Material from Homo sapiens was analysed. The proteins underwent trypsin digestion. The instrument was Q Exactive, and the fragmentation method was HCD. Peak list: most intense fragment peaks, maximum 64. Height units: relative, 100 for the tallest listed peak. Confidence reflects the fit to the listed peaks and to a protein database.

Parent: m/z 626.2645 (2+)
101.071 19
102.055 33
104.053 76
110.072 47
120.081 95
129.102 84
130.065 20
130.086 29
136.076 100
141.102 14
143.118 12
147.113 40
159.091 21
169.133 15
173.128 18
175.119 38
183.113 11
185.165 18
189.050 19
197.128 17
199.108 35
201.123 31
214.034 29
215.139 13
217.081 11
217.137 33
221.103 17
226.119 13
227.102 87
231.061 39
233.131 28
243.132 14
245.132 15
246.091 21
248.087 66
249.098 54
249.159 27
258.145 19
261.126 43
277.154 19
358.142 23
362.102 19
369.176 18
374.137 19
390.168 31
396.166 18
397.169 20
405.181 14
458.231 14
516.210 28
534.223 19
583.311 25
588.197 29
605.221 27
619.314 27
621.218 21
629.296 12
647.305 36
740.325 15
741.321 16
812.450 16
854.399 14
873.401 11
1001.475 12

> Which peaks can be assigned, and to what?
248.087,y2
605.221,y5
261.126,b2
390.168,b3
534.223,b5
647.305,b6
873.401,b8
231.061,y2-NH3
362.102,y3-NH3
588.197,y5-NH3
197.128,b2-CH4SO
516.210,b5-H2O
583.311,b6-CH4SO
629.296,b6-H2O
233.131,a2
619.314,a6
258.145,int(SGL)
358.142,int(PEM)
102.055,E immonium
104.053,M immonium

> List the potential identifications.
M[+15.9949]LESGLPEMND
Conf.: 0.99
Other possibilities: -